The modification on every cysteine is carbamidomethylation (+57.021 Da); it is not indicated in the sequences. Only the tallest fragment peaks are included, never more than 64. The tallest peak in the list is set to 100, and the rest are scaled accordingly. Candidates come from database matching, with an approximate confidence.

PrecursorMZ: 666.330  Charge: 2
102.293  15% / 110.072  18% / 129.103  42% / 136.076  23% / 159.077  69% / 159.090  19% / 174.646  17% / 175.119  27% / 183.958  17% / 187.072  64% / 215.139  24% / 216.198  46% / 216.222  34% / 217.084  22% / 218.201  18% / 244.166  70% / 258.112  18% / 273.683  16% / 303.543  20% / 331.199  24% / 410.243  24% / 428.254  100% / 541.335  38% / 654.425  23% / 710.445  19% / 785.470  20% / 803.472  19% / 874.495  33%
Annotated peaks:
m/z 244.17: y2
m/z 331.20: y3
m/z 428.25: y4
m/z 541.34: y5
m/z 654.43: y6
m/z 785.47: y7
m/z 187.07: b2
m/z 129.10: y1-H2O
m/z 410.24: y4-H2O
m/z 159.08: a2
m/z 217.08: int SE
Suggested sequence: DASGSEMLLPSPK (0.99)
Monoisotopic mass: 1330.6439 Da; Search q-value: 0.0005; Source protein: Bromo domain-containing protein (H312_02738, A0A059EYC7); Protein's organism: Anncaliia algerae; Measured neutral mass: 1330.645 Da

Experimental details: Origin (species): Anncaliia algerae. Sample conditions: material: purified polar tubes from germinated spores; extract: sequential extract: 2.5% SDS, then 2.5% SDS with 100 mM DTT. Digestion protease: trypsin. MS/MS on Q Exactive HF, fragmentation by HCD.